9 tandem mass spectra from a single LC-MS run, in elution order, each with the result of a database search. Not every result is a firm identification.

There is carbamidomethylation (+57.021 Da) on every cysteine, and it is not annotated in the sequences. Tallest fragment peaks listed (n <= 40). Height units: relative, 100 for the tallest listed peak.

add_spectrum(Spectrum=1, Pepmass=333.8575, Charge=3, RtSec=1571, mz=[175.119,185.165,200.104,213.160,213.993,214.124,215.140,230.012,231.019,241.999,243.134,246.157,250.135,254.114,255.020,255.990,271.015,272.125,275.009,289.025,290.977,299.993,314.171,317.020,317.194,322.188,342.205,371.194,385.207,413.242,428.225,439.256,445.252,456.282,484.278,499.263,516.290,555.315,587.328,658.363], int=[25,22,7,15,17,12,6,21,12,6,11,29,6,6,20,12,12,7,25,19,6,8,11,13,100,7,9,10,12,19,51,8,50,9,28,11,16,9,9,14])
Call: VLEAAAQAAR (prob. 99%)
Theoretical neutral mass: 998.5509 Da | Residues the ladder does not order: V1-L2
Interpreted peaks:
y3 317.194
y4-NH3 428.225
y4 445.252
y2 246.157
b5 484.278
y1 175.119
a2 185.165
b4 413.242
y5 516.290
b2 213.160
y7 658.363
internal LEAA 385.207
y5-NH3 499.263
internal LEA 314.171
internal LE 243.134
y6 587.328
b3 342.205
a5 456.282
b6 555.315
internal AQ 200.104
internal EAA 272.125
y5-NH3++ 250.135
internal LE-CO 215.140
internal EAA-H2O 254.114

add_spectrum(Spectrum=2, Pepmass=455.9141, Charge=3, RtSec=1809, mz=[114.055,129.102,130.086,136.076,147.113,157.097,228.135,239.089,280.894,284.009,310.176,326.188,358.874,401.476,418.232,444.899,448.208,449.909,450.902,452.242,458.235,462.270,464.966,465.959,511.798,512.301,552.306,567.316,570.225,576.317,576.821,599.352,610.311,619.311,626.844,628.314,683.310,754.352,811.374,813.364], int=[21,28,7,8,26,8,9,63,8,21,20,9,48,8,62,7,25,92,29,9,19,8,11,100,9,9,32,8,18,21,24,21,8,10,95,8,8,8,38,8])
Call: (ac)-ATEKDKVEIYK (prob. 99%)
Theoretical neutral mass: 1364.7187 Da | Residues the ladder does not order: K4-K6, E8-I9
Interpreted peaks:
y10++ 626.844
p-H2O+++ 449.909
y10+++ 418.232
y4 552.306
y1-H2O 129.102
y1 147.113
y9++ iso1 576.821
y9++ 576.317
b1 114.055
y2 310.176
y8++ iso1 512.301
y5++ 326.188
y8++ 511.798
y9-H2O++ 567.316
imm. Y 136.076
b10++ 610.311
y1-NH3 130.086

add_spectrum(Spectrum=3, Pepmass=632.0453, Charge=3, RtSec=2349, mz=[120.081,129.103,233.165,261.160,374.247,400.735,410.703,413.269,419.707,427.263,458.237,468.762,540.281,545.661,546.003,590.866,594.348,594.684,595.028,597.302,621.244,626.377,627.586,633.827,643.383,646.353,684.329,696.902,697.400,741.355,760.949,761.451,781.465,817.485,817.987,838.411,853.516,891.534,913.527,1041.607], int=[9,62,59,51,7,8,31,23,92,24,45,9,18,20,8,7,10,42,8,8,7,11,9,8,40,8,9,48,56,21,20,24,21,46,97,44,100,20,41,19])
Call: IFIKPN(deam)AQKPLPQALSK (prob. 60%); else IFIKPNAQ(deam)KPLPQALSK (prob. 30%)
Interpreted peaks, assuming the first:
y8 853.516
y1-H2O 129.103
a2 233.165
b6-NH3 697.400
b2 261.160
y13++ 696.902
y15++ 817.485
b8 913.527
y6 643.383
y8++ 427.263
y14++ iso1 761.451
y14++ 760.949
b9 1041.607
internal PN(deam)AQK 540.281
b11++ 626.377
y16+++ 594.348
imm. F 120.081
y11++ 590.866
b3 374.247

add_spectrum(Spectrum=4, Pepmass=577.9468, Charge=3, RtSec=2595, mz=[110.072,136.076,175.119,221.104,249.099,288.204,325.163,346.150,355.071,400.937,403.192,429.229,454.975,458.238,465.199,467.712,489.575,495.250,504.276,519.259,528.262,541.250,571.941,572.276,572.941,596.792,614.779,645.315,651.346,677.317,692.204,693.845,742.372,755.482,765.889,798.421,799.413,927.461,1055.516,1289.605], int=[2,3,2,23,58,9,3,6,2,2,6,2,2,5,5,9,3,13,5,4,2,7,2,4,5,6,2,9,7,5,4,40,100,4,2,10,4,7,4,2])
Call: (pyro)-QHPPPHQEFFSELR (prob. 99%)
Theoretical neutral mass: 1730.8165 Da | Residues the ladder does not order: Q1-H2, S11-E12
Interpreted peaks:
y12++ 742.372
b2 249.099
y11++ 693.845
a2 221.104
y12+++ 495.250
y6 798.421
y10++ 645.315
y2 288.204
b8++ 467.712
y7 927.461
y5 651.346
b9++ 541.250
y9++ 596.792
b3 346.150
b7++ 403.192
b6 677.317
y4 504.276
y8-H2O++ 519.259
p-NH3+++ 572.276
y8 1055.516
y8++ 528.262
b10++ 614.779
imm. H 110.072
y1 175.119
p-H2O+++ 571.941

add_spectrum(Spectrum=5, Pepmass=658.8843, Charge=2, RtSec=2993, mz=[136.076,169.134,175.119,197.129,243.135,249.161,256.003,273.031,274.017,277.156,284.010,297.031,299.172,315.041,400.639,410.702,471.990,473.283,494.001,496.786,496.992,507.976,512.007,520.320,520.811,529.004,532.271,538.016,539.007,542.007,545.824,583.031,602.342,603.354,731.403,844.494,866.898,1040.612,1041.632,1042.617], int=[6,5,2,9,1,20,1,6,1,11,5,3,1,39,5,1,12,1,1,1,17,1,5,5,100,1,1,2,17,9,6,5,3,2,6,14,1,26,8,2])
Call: LYPVLQQ(deam)SLVR (prob. 85%); else LYPVLQ(deam)QSLVR (prob. 15%)
Theoretical neutral mass: 1315.7500 Da | Residues the ladder does not order: P3-V4, Q7-V10
Interpreted peaks, assuming the first:
y9++ 520.811
y9 1040.612
a2 249.161
y7 844.494
b2 277.156
internal PV 197.129
y6 731.403
imm. Y 136.076
internal PV-CO 169.134
y10++ 602.342
y5 603.354
y1 175.119
b4 473.283

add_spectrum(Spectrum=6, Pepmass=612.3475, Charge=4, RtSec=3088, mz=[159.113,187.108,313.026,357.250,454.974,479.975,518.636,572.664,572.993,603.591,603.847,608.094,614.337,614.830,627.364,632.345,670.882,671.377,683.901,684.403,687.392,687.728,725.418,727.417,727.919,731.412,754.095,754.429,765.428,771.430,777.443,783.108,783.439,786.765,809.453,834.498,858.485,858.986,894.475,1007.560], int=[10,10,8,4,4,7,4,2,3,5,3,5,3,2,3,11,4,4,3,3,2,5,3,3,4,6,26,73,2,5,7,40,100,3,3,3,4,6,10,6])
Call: VSSINSRFAKVHILYVGSMPLK (prob. 90%)
Theoretical neutral mass: 2445.3566 Da | Residues the ladder does not order: S3-I4, N5-I13, G17-M19, P20-K22
Interpreted peaks:
y21+++ iso1 783.439
y21+++ 783.108
y20+++ 754.095
y6 632.345
b2 187.108
y8 894.475
a2 159.113
y7 731.412
b15++ iso1 858.986
y9 1007.560
y18+++ iso1 687.728
p-NH3++++ 608.094
b15++ 858.485
y3 357.250
y6-H2O 614.337
b15+++ iso1 572.993
b15+++ 572.664
y18+++ 687.392

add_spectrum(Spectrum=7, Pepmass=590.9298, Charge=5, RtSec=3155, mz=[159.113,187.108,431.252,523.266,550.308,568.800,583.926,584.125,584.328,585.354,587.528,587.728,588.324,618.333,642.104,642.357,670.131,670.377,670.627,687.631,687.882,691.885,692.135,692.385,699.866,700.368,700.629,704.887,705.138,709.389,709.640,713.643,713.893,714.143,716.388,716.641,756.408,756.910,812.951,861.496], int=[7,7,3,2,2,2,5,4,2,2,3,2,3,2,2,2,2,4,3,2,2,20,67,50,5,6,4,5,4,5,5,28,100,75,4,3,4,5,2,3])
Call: VSSINSRFAKVHILYVGSMPLKNSFR (prob. 90%)
Theoretical neutral mass: 2949.6011 Da | Residues the ladder does not order: V1-S2, S3-H12, G17-M19, P20-K22, N23-R26
Interpreted peaks:
b2 187.108
a2 159.113
y12++ iso1 700.368
y12++ 699.866
y13++ iso1 756.910
y13++ 756.408
p-NH3^5 587.528
y7++ 431.252
y7 861.496
y11++ 618.333
p-NH3^5 iso1 587.728
y14++ 812.951
y10++ 568.800
y4 523.266

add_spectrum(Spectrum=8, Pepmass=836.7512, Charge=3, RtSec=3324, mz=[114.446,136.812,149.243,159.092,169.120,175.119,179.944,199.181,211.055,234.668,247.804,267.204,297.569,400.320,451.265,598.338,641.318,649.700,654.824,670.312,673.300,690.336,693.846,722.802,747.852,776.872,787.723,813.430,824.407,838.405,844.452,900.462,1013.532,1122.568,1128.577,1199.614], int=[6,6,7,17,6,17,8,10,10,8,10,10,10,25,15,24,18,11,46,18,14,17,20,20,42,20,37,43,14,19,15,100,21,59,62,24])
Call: AVTLHDQGTAQWADLSSQFYLR isolated at M+1 (prob. 90%)
Theoretical neutral mass: 2506.2241 Da | Residues the ladder does not order: A1-Q11, S17-Q18, Y20-L21
Interpreted peaks:
y7 900.462
y9 1128.577
b11 1122.568
b12++ 654.824
y6 813.430
b14++ 747.852
y4 598.338
y10 1199.614
y8 1013.532
imm. W 159.092
b13++ 690.336
y1 175.119
y3 451.265

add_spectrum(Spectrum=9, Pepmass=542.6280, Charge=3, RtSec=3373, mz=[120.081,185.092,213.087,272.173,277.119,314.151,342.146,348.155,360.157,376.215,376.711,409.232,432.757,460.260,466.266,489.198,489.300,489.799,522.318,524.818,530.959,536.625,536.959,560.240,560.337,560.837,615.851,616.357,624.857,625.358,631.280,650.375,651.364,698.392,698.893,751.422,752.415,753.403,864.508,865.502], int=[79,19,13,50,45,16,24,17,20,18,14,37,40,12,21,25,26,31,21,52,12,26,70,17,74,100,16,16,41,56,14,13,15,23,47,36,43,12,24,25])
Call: Q(deam)TFEAAILTQLHPR (prob. 99%)
Theoretical neutral mass: 1624.8573 Da | Residues the ladder does not order: Q1-T2, P13-R14
Interpreted peaks:
y10++ iso1 560.837
imm. F 120.081
y10++ 560.337
y11++ iso1 625.358
y9++ 524.818
y2 272.173
internal FE 277.119
y11++ 624.857
y7++ 432.757
y3 409.232
y6 751.422
y8++ iso1 489.799
p-H2O+++ 536.625
y8++ 489.300
b4-H2O 489.198
y7 864.508
y12++ 698.392
y4 522.318
b3-H2O 360.157
y6++ 376.215
internal FEA 348.155
b5-H2O 560.240
y11-H2O++ iso1 616.357
y11-H2O++ 615.851
b6-H2O 631.280
y5 650.375
b2-H2O 213.087

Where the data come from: Sample origin: Homo sapiens. Proteolytic enzyme: trypsin. MS2 fragmentation method: HCD.